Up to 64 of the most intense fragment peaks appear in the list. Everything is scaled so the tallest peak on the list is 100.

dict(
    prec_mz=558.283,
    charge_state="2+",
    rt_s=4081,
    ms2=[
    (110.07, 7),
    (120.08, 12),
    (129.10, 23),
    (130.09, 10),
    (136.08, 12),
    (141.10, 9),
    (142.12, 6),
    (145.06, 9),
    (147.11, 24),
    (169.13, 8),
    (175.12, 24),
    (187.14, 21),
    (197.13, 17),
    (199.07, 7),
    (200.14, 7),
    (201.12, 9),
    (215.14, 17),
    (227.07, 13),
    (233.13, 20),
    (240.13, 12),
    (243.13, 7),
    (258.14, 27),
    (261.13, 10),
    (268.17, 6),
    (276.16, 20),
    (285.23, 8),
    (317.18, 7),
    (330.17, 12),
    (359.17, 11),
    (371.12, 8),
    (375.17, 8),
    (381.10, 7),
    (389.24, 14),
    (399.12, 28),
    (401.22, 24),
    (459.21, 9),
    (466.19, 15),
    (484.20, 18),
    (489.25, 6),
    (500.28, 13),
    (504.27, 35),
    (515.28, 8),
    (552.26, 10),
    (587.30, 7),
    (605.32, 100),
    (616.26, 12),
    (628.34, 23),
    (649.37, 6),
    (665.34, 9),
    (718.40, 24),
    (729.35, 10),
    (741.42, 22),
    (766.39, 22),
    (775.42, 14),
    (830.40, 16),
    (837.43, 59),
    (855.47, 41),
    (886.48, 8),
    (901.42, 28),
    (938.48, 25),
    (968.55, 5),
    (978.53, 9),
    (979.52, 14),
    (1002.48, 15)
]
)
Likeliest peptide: ITATLM(ox)MYR (about even, 50%) or ITATLMM(ox)YR (about even, 45%)
Observed mass: 1114.551 Da
Fragment assignments for the first candidate:
136.08 immonium Y
175.12 y(1)
187.14 a(2)
197.13 b(2)-H2O
215.14 b(2)
268.17 b(3)-H2O
616.26 y(4)
665.34 y(5)-CH4SO
729.35 y(5)
830.40 y(6)
901.42 y(7)
938.48 y(8)-CH4SO
1002.48 y(8)

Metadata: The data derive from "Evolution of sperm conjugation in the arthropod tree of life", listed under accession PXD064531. Sample details: organism: Cuerna striata; material: spermatostyles (pooled from several males); extract: SDS-PAGE gel slice, in-gel tryptic digest; fraction: gel slice 2. The proteins underwent trypsin digestion. The mass spectrometer used for acquisition was Orbitrap Fusion Lumos.